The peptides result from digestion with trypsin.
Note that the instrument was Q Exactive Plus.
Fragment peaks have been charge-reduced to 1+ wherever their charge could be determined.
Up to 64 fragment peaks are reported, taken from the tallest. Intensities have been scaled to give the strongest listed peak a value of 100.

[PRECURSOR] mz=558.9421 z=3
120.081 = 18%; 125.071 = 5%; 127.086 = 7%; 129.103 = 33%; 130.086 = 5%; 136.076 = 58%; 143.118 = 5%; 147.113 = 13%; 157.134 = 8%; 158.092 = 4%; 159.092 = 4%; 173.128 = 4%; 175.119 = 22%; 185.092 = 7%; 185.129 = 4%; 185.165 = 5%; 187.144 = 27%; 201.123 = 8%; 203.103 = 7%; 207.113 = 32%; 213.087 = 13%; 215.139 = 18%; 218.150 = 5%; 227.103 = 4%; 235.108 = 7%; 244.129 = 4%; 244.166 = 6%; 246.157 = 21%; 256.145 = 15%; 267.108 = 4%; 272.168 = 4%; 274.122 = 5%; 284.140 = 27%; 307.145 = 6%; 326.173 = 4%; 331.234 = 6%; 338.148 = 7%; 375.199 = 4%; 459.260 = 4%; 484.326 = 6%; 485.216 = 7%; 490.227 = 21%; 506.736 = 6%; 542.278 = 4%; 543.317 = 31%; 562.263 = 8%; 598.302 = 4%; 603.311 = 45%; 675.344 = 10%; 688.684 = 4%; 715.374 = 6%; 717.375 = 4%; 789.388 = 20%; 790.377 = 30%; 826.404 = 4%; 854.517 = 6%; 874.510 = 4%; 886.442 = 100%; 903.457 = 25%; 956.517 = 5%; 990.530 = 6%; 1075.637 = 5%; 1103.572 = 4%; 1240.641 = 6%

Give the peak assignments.
imm(F) 120.08; y1-H2O 129.10; y1-NH3 130.09; imm(Y) 136.08; y1 147.11; y2-NH3 201.12; a2 207.11; y2 218.15; b2 235.11; int PDL 326.17; y3 331.23; int AEH 338.15; int AEHF 485.22; y5 543.32; y7 715.37; y8-NH3 826.40; y9 956.52; y10 1103.57; y11 1240.64

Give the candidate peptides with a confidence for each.
AYAEHFIQGDPDLAK (high)

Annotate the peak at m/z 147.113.
It is y1 at m/z 147.113: the last residue (K), charge 1+.